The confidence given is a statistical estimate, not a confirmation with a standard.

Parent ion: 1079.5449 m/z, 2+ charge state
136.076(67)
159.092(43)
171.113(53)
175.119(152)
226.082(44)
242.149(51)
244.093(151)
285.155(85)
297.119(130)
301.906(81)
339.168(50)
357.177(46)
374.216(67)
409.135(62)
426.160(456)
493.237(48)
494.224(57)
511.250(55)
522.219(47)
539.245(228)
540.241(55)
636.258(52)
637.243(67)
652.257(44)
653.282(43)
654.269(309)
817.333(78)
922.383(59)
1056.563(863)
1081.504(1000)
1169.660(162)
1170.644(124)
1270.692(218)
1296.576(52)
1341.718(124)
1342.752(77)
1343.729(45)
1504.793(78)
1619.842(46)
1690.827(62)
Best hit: [-17.0265]-QANELDYATLPTEVVEQVR - 90%
Share of listed intensity explained: 62%
Bonds covered: 9 of 18
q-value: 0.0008
Neutral mass: 2157.075 Da
Peak labels:
immonium Y: 136.076
y1: 175.119
internal-NE-18: 226.082
internal-NE: 244.093
b3: 297.119
internal-NEL-18: 339.168
internal-NEL: 357.177
b4-17: 409.135
b4: 426.160
a5: 511.250
b5-17: 522.219
b5: 539.245
b6-18: 636.258
b6-17: 637.243
b6: 654.269
b7: 817.333
y9: 1056.563
y10: 1169.660
y11: 1270.692
y12: 1341.718
y13: 1504.793

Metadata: The proteins underwent trypsin digestion. Instrument: Q Exactive, HCD.